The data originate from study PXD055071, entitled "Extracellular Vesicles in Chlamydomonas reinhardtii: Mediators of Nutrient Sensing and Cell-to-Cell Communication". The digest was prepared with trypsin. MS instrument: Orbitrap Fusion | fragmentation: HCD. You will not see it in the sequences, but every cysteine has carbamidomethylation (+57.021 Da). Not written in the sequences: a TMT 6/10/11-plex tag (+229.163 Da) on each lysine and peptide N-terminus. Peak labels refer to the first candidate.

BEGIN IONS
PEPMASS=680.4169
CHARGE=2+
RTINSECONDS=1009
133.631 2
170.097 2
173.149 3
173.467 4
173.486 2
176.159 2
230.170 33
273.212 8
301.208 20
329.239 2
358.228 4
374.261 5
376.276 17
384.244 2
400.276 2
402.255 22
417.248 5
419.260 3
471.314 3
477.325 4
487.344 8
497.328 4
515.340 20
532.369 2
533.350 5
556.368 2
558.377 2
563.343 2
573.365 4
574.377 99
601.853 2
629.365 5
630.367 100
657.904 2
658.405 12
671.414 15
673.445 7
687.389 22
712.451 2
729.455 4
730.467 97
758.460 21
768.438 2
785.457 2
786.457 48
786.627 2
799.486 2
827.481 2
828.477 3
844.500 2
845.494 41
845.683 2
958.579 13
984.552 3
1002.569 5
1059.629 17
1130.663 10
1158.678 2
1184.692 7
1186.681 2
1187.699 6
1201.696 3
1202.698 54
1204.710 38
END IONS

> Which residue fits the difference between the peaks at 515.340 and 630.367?
Gap: 115.027 | Match: asparagine (N) with deamidation | Residue mass: 115.027

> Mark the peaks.
630.37 is b4 | 574.38 is y3 | 730.47 is y5 | 786.46 is b6 | 845.49 is y6 | 230.17 is tag ion | 402.26 is b2 | 687.39 is b5 | 758.46 is a6 | 515.34 is b3 | 301.21 is b1 | 376.28 is y1 | 1059.63 is y8 | 671.41 is p-H2O²⁺ | 958.58 is y7 | 487.34 is a3 | 273.21 is a1 | 673.45 is y4 | 374.26 is a2 | 497.33 is b3-H2O | 477.33 is y2 | 984.55 is b8 | 827.48 is y6-H2O | 384.24 is b2-H2O | 556.37 is y3-H2O | 712.45 is y5-H2O

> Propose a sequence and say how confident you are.
ATIN[Deamidated]GVPTK (prob. 99%)

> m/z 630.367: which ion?
Ion: b4. m/z: 630.367. Corresponds to the first 4 residues (ATIN), charge 1+.